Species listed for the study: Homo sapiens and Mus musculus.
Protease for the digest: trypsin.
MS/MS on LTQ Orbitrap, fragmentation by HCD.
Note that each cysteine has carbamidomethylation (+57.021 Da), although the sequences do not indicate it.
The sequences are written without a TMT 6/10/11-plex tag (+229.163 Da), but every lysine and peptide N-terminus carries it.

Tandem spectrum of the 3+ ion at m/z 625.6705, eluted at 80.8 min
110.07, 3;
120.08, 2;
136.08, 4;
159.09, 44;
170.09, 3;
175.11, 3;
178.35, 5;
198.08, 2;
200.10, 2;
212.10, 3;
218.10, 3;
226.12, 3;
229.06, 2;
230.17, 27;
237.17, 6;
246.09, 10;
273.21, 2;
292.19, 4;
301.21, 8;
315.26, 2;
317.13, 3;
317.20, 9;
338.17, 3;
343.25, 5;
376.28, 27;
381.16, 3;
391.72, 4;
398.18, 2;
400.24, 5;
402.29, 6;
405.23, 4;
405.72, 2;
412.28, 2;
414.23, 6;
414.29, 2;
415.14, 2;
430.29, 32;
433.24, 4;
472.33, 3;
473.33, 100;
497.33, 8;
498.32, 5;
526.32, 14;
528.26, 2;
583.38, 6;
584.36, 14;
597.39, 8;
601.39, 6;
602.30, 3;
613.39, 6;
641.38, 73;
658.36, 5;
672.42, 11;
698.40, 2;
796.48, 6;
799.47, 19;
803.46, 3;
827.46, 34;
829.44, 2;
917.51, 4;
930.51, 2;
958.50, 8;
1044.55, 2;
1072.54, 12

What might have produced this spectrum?
SLPNWMNMAQPK [99%]

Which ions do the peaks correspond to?
159.09 = immonium W, 200.10 = int. AQ, 212.10 = int. PN, 218.10 = int. MN-CO, 226.12 = int. QP, 230.17 = cleaved tag, 237.17 = y2^2, 246.09 = int. MN, 317.13 = int. NMA, 317.20 = b1, 376.28 = y1, 398.18 = int. PNW, 402.29 = a2, 412.28 = b2-H2O, 430.29 = b2, 473.33 = y2, 583.38 = y3-H2O, 584.36 = y3-NH3, 601.39 = y3, 613.39 = a4, 641.38 = b4, 672.42 = y4, 799.47 = a5, 803.46 = y5, 827.46 = b5, 917.51 = y6, 930.51 = a6, 958.50 = b6, 1044.55 = a7, 1072.54 = b7

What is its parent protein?
Exocyst complex component 4 (EXOC4, Q96A65, Homo sapiens), residues 651 to 662.

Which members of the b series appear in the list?
b1, b2, b4, b5, b6 and b7.